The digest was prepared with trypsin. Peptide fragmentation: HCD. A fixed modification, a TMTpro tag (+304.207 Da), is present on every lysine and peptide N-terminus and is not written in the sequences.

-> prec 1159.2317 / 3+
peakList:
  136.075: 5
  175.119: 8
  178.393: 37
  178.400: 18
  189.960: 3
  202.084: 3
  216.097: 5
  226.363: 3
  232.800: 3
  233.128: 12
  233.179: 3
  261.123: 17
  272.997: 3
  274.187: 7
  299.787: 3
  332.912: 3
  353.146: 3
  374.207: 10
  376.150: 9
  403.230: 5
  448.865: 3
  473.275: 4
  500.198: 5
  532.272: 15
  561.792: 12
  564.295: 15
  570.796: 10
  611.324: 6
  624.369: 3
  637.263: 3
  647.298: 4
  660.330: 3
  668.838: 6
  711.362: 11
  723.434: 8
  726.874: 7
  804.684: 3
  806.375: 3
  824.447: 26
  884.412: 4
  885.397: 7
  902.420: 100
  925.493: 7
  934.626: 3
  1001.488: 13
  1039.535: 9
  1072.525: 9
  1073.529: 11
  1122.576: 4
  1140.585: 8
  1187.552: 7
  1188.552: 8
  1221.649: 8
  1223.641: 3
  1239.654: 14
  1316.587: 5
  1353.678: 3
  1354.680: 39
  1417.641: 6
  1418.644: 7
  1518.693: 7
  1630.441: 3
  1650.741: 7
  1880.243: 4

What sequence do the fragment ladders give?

The precursor has m/z 1159.2317 and charge 3+, which gives a neutral mass of 3474.673 Da.

y ladder from the C-terminus, baseline water + proton = 19.018:
y1 175.119: +156.101 = R
y2 274.187: +99.068 = V
y3 403.230: +129.043 = E
y4 532.272: +129.042 = E
y5 647.298: +115.026 = D
y? 902.420: +255.122 = an unread stretch
y? 1001.488: +99.068 = V
y? 1072.525: +71.037 = A
y? 1187.552: +115.027 = D
y? 1316.587: +129.035 = E
y? 1417.641: +101.054 = T
y? 1518.693: +101.052 = T
From: last y ion; to: whole peptide (MH+); difference: 1956.99 = an unread stretch

b-ion series, N-terminus onward, starting at 1.007 (a proton):
b? 564.295: +563.288 = a gap consistent with M + Q, after taking off the terminal +304.21
b? 711.362: +147.067 = F
b? 824.447: +113.085 = L/I
b? 925.493: +101.046 = T
b? 1039.535: +114.042 = N
b? 1140.585: +101.050 = T
b? 1239.654: +99.069 = V
b? 1354.680: +115.026 = D

b 1354.680 plus y 1518.693 differs from the neutral mass plus two protons by 603.31 = an unread stretch

What the steps support is [563.288]FLTNTVD[603.31]TTEDAV[255.122]DEEVR; they leave the rest open. Each L may be isoleucine.

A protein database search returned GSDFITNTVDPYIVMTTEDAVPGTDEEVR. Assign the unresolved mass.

[+304.2071]-GSD weighs 563.288, for the gap of 563.288.
PYIVM weighs 603.309, for the gap of 603.31.
PGT weighs 255.122, for the gap of 255.122.
Its calculated mass is 3474.667 Da, and the precursor gives 3474.673.

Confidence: very strong
Labelled peaks:
175.119  y1+
274.187  y2+
403.230  y3+
532.272  y4+
647.298  y5+
902.420  y8+
1001.488  y9+
1072.525  y10+
1187.552  y11+
1316.587  y12+
1417.641  y13+
1518.693  y14+
564.295  b3+
711.362  b4+
824.447  b5+
925.493  b6+
1039.535  b7+
1140.585  b8+
1239.654  b9+
1354.680  b10+
884.412  y8-H2O+
885.397  y8-NH3+
1122.576  b8-H2O+
1221.649  b9-H2O+
216.097  internal-TN
233.128  internal-PY-CO
261.123  internal-PY
374.207  internal-PYI
376.150  internal-DPY
473.275  internal-PYIV
500.198  internal-PGTDE
136.075  immonium Y
1073.529  y10+ 13C
1188.552  y11+ 13C
1418.644  y13+ 13C